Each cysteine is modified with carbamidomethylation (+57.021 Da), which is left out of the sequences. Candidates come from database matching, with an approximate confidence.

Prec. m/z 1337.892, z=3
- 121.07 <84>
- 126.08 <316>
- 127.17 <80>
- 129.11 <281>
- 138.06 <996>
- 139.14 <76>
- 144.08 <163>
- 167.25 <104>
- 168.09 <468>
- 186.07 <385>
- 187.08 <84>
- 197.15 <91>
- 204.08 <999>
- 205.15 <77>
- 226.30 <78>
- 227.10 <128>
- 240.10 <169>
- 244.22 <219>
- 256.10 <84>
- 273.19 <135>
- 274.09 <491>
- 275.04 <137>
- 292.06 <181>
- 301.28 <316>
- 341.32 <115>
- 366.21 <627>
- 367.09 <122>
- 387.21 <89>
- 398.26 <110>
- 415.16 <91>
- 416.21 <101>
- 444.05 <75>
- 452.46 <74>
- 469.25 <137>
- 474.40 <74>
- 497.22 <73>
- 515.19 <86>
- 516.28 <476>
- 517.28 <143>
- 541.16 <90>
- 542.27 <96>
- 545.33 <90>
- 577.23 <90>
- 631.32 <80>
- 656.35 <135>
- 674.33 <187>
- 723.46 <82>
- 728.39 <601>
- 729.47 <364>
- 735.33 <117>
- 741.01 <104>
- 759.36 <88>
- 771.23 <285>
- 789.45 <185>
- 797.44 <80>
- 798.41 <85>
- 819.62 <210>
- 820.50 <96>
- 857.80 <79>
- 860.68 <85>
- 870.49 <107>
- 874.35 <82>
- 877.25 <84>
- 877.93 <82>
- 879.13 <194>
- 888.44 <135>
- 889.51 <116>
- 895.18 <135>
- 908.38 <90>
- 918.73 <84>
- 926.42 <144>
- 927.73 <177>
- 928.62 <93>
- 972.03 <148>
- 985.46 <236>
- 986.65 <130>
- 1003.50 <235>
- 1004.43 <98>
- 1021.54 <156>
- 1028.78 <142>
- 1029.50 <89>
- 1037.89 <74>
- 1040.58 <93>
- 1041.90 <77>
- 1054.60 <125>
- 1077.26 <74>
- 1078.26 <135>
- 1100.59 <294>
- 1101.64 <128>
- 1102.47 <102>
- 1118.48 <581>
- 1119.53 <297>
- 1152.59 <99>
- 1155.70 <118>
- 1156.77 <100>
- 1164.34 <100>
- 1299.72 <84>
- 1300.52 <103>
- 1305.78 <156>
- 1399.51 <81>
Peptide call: EDEKGDDVDDPENQNSALADTDASGGLTKES(ph)PDTNGPK 99%
Modified residues: phosphorylation on S31
Elemental formula: C157H248N45O76P
Calculated mass: 4010.6662 Da
Intensity explained: 36%
Cleavages seen: 14 of 37
Residues whose order the peaks leave open: E1-D6, E12-S24, G25-T28, K29-S31, P37-K38
Peak assignments: 244.22 is y2 +PK | 301.28 is y3 +G | 415.16 is y4 +N | 516.28 is y5 +T | 631.32 is y6 +D | 728.39 is y7 +P | 1152.59 is y10 +KES(ph) | 741.01 is y14(2+) | 1399.51 is y27(2+) | 674.33 is b6 | 789.45 is b7 +D | 888.44 is b8 +V | 1003.50 is b9 +D | 1118.48 is b10 +D | 226.30 is y2-H2O | 398.26 is y4-NH3 | 797.44 is y8-H3PO4 | 926.42 is y9-H3PO4 | 1054.60 is y10-H3PO4 | 1155.70 is y11-H3PO4 | 879.13 is y18-H3PO4(2+) | 972.03 is y20-H3PO4(2+) | 1028.78 is y21-H3PO4(2+) | 857.80 is y26-H3PO4(3+) | 542.27 is b5-NH3 | 656.35 is b6-H2O | 474.40 is a4 | 227.10 is b2-H2O or y2-NH3 | 985.46 is y19(2+) or b9-H2O | 517.28 is y5 13C | 729.47 is y7 13C | 1004.43 is b9 13C | 1119.53 is b10 13C

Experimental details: Taxonomy: Homo sapiens. The sample: material: fresh frozen brain tissue; clinical group: normal brain. Mass spectrometer: Orbitrap Fusion Lumos. MS2 resolution: low (0.5 m/z tolerance).